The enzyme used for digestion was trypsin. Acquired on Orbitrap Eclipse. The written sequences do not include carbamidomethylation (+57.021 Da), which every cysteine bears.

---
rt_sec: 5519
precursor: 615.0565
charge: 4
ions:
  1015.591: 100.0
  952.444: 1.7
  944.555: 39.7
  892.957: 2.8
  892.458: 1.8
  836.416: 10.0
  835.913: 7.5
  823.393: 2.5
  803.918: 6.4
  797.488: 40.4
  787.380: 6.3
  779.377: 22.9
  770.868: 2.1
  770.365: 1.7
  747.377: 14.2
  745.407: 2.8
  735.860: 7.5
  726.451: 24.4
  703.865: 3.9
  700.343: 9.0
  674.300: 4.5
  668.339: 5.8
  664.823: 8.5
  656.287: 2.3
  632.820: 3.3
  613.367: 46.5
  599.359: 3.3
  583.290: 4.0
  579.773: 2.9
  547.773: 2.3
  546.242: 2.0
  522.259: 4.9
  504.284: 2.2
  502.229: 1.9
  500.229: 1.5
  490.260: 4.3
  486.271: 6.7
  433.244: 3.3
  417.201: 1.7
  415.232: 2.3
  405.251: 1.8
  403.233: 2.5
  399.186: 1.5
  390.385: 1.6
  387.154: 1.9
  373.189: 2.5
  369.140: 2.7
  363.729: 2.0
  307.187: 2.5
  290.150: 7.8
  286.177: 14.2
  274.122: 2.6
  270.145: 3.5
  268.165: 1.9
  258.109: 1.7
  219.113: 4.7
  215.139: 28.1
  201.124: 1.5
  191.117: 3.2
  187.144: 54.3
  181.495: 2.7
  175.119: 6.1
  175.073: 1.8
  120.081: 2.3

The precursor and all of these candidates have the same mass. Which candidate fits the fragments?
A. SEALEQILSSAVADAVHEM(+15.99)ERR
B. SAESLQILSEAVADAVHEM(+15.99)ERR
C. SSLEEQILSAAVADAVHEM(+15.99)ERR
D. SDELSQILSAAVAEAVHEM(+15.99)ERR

Candidate C.

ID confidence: confident, 99%
Ion assignments: b2 175.073; y1 175.119; b3-H2O 270.145; b4-H2O 399.186; b4 417.201; y8-CH4SO(2+) 490.260; y8(2+) 522.259; b5 546.242; y9-CH4SO(2+) 547.773; y9(2+) 579.773; y11-CH4SO(2+) 632.820; b6-H2O 656.287; y11(2+) 664.823; y12-CH4SO(2+) 668.339; b6 674.300; y12(2+) 700.343; y13-CH4SO(2+) 703.865; y13(2+) 735.860; y14-CH4SO(2+) 747.377; b7-NH3 770.365; y14-NH3(2+) 770.868; y14(2+) 779.377; b7 787.380; y15-CH4SO(2+) 803.918; y15(2+) 835.913; y15(2+)+i 836.416; y16(2+) 892.458; y16(2+)+i 892.957
Likely also present: TIAFALPLVER (2+), giving b2 215.139; b3 286.177; y3 403.233; b4 433.244; b5 504.284; y5 613.367; y6 726.451; y7 797.488; y8 944.555; y9 1015.591